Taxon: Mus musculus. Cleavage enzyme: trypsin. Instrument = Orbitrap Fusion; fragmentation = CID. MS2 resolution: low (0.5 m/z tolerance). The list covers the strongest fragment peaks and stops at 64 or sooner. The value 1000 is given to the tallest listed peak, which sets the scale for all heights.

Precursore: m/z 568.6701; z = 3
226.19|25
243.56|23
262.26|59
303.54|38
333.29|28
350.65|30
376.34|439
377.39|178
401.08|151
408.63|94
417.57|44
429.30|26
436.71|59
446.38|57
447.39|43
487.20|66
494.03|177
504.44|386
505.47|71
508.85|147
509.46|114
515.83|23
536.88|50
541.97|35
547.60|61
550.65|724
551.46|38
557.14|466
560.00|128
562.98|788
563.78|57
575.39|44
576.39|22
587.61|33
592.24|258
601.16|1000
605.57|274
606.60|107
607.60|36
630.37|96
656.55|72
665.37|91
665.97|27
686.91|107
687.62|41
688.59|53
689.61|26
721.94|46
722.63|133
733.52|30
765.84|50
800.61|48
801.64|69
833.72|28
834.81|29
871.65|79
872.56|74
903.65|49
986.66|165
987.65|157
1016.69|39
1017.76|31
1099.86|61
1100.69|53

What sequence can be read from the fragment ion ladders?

For precursor m/z 568.6701 and charge 3+: neutral mass 1702.988 Da.

y ions, from the C-terminus, starting at water plus a proton (19.018):
y1 376.34: +357.32 = K(+229.16)
y2 504.44: +128.10 = Q
y3 605.57: +101.13 = T
y5 833.72: +228.15 = maybe D + L/I, or E + V, or M + P, or N + N; order not shown
Mass difference, last y ion to MH+: 870.28 = an open gap

b-ion series, N-terminus onward, starting at 1.007 (a proton):
b? 687.62: +686.61 = an open gap
b? 800.61: +112.99 = L/I
b? 871.65: +71.04 = A
b? 986.66: +115.01 = D
b? 1099.86: +113.20 = L/I
From: last b ion; to: whole peptide (MH+ - H2O); difference: 586.13 = an open gap

That gives [686.61]LADLTQK(tmt); these steps do not settle the rest. Leu and Ile weigh the same, so both are written L.

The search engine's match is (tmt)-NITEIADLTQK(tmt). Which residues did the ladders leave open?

- (tmt)-NITE: calculated 686.380, observed 686.61
Peptide mass: 1702.987 Da (calculated).

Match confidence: 99%
Annotation:
601.16,b9²⁺
562.98,p-H2O³⁺
550.65,b8²⁺
376.34,y1
504.44,y2
605.57,y3
494.03,b7²⁺
986.66,b7
401.08,b5²⁺
509.46,y7²⁺
606.60,y3 M+1
871.65,b6
505.47,y2 M+1
1099.86,b8
1100.69,b8 M+1
800.61,b5
417.57,y5²⁺
687.62,b4
833.72,y5
429.30,a2